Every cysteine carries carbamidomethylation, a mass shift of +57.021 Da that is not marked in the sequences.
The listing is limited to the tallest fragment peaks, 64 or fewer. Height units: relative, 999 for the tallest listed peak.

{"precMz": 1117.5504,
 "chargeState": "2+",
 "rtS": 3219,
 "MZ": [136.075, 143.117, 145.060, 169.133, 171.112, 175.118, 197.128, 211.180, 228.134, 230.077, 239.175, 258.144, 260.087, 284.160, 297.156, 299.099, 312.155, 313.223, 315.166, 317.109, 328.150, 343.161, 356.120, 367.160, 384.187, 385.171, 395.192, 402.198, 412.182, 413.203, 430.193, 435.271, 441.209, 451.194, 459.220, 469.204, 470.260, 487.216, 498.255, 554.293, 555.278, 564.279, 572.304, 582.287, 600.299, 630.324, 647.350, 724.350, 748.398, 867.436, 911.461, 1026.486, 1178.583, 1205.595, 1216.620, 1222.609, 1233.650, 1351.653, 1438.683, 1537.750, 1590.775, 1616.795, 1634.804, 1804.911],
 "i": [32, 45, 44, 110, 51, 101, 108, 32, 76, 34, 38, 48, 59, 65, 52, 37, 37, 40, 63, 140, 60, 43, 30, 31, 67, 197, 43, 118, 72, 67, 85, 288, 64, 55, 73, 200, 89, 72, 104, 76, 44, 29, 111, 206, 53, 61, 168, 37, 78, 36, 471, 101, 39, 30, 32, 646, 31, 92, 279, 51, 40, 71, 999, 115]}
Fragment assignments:
Imm-Y: 136.075
int GI-CO: 143.117
b2: 145.060
int PV-CO: 169.133
int GI: 171.112
y1: 175.118
int PV: 197.128
int GIG: 228.134
int GDG: 230.077
b3: 260.087
int PVS: 284.160
b4-H2O: 299.099
int PVD: 312.155
b4: 317.109
int GDGI: 343.161
a5: 402.198
b5-H2O: 412.182
int PVSE: 413.203
b5: 430.193
y3: 435.271
a6: 459.220
b6-H2O: 469.204
b6: 487.216
a7: 572.304
b7-H2O: 582.287
b7: 600.299
y5-NH3: 630.324
y5: 647.350
y6: 748.398
y7: 911.461
y8: 1026.486
y10: 1222.609
y11: 1351.653
y12: 1438.683
y13: 1537.750
y14-H2O: 1616.795
y14: 1634.804
y16: 1804.911
Candidate: SGDGIGLPVSEPVDYTPDFLR (99%)
Mods: none
Chemical formula: C100H152N24O34
Precursor mass error: -1.8 ppm
Explained intensity: 79%
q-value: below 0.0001
Observed mass: 2233.086 Da

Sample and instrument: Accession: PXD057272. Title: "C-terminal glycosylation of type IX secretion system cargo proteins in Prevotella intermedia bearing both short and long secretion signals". Biological source: Prevotella intermedia ATCC 25611 = DSM 20706. Experimental condition: strain: ATCC 25611; medium: brain-heart infusion and tryptic soy broth with hemin, vitamin K and cysteine; time: 24 h growth. The proteins were cleaved with trypsin. The mass spectrometer was Orbitrap Fusion Lumos.